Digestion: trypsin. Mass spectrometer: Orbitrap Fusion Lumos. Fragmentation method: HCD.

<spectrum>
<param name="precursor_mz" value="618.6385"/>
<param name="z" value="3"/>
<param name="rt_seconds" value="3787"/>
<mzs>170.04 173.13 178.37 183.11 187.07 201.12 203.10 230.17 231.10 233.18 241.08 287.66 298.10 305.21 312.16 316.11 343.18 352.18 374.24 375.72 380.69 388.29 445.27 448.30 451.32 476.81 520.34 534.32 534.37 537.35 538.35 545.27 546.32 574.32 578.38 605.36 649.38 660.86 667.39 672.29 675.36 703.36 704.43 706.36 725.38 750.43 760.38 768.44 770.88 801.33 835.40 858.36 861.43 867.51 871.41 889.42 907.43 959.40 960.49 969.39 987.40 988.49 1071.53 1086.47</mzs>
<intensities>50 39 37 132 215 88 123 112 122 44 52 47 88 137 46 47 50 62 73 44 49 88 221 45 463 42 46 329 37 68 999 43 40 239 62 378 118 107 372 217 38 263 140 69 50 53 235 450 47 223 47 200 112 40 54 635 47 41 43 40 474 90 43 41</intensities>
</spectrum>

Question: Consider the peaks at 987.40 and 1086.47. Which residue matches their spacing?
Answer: Delta = 99.07; match: valine (V) (residue mass 99.07).

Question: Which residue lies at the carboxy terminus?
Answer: Lysine, K.

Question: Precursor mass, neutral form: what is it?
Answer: Applying (m/z − 1.00728) × 3 yields 1852.894 Da.

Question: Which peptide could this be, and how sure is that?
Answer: (+304.21)-S(+79.97)AEEGEVTESK(+304.21), probability 0.99

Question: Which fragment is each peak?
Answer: 173.13 is int(VT-CO) | 183.11 is int(VT-H2O) | 187.07 is int(EG) | 201.12 is int(VT) | 203.10 is int(TE-CO) | 231.10 is int(TE) | 298.10 is int(EEG-H2O) | 305.21 is tag ion | 316.11 is int(EEG) | 375.72 is y4-H2O²⁺ | 445.27 is b2-H3PO4 | 451.32 is y1 | 520.34 is y2-H2O | 538.35 is y2 | 574.32 is b3-H3PO4 | 649.38 is y3-H2O | 667.39 is y3 | 672.29 is b3 | 703.36 is b4-H3PO4 | 750.43 is y4-H2O | 760.38 is b5-H3PO4 | 768.44 is y4 | 801.33 is b4 | 858.36 is b5 | 867.51 is y5 | 889.42 is b6-H3PO4 | 959.40 is a6 | 969.39 is b6-H2O | 987.40 is b6 | 988.49 is b7-H3PO4 | 1086.47 is b7

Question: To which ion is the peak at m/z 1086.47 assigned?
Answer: m/z 1086.47 is due to b7, that is, the first 7 residues (SAEEGEV), charge 1+.